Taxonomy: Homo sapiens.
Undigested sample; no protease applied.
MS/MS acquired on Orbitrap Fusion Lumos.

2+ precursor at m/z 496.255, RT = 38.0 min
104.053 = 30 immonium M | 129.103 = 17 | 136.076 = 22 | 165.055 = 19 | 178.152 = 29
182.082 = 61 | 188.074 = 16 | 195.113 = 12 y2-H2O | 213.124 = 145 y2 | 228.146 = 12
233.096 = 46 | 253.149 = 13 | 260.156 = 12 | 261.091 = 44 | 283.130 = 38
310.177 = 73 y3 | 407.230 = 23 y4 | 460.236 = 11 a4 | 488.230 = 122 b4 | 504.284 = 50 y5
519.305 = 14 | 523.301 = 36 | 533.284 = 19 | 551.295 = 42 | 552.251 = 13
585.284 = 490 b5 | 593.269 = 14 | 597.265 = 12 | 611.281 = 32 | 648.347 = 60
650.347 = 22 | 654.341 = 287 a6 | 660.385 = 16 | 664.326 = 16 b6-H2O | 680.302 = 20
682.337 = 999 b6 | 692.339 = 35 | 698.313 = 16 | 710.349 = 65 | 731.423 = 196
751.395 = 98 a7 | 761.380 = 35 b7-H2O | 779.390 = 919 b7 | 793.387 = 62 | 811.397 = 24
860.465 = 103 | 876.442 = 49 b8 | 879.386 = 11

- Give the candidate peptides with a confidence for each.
  RPM(+15.99)SPPPPP 99%

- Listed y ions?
  y2, y3, y4 and y5.